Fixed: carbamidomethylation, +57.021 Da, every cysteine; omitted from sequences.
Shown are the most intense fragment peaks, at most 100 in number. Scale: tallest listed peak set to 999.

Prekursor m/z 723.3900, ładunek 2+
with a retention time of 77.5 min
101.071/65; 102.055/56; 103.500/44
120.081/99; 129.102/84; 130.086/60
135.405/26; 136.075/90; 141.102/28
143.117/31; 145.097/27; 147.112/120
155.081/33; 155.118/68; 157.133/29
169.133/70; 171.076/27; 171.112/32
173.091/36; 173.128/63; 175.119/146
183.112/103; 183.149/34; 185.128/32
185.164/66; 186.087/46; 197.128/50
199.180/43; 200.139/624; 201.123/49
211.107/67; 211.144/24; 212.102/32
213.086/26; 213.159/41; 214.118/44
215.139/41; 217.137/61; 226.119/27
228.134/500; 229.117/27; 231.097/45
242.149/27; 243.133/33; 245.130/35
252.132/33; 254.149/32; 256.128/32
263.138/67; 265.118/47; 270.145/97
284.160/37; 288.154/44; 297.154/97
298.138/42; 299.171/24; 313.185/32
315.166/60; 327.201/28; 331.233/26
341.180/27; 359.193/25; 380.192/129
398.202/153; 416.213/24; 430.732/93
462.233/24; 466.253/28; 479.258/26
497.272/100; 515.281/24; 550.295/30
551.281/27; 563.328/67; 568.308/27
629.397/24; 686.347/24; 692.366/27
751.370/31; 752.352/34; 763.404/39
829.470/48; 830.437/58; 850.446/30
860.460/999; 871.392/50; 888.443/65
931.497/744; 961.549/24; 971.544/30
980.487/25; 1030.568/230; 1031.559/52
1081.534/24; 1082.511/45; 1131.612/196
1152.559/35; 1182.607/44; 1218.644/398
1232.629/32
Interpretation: NLSTVAPAEFQIR
P(correct): 99%
PTMs: none | Chemical formula: C64H104N18O20 | Error: -1.4 ppm | Intensity explained: 66% | Bond coverage: 9 of 12 | Precursor neutral mass: 1444.765 Da | Order taken from the database: N1-L2, F10-I12
Explained peaks: {"101.071": "immonium Q", "102.055": "immonium E", "120.081": "immonium F", "143.117": "int VA-CO", "171.112": "int VA", "173.128": "int LS-CO", "175.119": "y(1)", "183.112": "int LS-H2O", "200.139": "a(2)", "201.123": "int LS", "211.107": "b(2)-NH3", "228.134": "b(2)", "242.149": "int QI", "270.145": "int STV-H2O", "288.154": "int STV", "297.154": "b(3)-H2O", "298.138": "b(3)-NH3", "315.166": "b(3)", "359.193": "int STVA", "398.202": "b(4)-H2O", "416.213": "b(4)", "430.732": "y(7)^2", "466.253": "y(8)^2", "497.272": "b(5)-H2O", "515.281": "b(5)", "563.328": "y(4)", "568.308": "b(6)-H2O", "686.347": "int PAEFQI", "692.366": "y(5)", "763.404": "y(6)", "860.460": "y(7)", "931.497": "y(8)", "1030.568": "y(9)", "1131.612": "y(10)", "1218.644": "y(11)"}

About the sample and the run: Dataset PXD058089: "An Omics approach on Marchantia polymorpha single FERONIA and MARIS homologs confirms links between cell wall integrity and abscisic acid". The sample was taken from Marchantia polymorpha. Conditions of this sample: run type: fraction series; material: thallus with rhizoids; pooled conditions: Tak-1, Tak-2, Mpfer-1, Mpmri-1; extract: strong cation exchange fractionation; fraction: SCX fraction 5. Digestion protease: trypsin. The instrument in this experiment was Q Exactive Plus; ions were fragmented by HCD.